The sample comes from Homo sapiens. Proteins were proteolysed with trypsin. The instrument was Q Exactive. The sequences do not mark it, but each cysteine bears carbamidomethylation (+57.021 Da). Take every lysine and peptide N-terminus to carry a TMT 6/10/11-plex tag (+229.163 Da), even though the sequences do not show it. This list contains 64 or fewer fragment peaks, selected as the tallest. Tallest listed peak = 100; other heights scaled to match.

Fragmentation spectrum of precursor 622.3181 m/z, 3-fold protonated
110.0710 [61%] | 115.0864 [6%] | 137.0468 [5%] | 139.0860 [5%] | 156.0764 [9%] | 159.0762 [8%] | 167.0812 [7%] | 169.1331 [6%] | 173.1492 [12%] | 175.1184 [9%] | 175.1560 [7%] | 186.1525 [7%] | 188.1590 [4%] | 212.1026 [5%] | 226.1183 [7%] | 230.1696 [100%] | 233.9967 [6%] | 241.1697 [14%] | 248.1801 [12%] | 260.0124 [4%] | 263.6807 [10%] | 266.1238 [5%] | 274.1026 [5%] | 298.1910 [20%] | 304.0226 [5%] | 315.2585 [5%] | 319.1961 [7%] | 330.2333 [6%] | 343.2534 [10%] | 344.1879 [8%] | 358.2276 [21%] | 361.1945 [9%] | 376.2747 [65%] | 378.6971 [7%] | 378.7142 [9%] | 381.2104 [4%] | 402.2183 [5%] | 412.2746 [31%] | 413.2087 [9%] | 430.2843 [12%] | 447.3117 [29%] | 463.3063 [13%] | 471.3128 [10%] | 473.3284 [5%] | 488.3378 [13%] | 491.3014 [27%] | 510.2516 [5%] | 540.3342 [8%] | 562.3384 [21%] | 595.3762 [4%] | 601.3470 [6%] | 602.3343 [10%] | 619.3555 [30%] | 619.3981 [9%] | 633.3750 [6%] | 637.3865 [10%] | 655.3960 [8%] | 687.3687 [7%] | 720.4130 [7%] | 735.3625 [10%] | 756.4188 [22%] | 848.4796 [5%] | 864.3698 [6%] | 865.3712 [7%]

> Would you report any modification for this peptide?
Yes. To be listed: phosphorylation on S2 and oxidation on M5.

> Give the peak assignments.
[(376.2747, "y1 +K"), (491.3014, "y2 +D"), (619.3555, "y3 +Q"), (756.4188, "y4 +H"), (378.7142, "y4^2+"), (343.2534, "b1 +L"), (510.2516, "b2 +S(+79.97)"), (735.3625, "b4 +PQ"), (601.3470, "y3-H2O"), (602.3343, "y3-NH3"), (412.2746, "b2-H3PO4"), (637.3865, "b4-H3PO4"), (865.3712, "b5-NH3"), (315.2585, "a1"), (110.0710, "H immonium"), (230.1696, "cleaved tag")]

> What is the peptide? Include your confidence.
{"LS(+79.97)PQM(+15.99)QVHQDK": 0.99}

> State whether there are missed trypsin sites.
None present.

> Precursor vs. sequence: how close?
The m/z calculates to 622.3179, so the error is +0.3 ppm.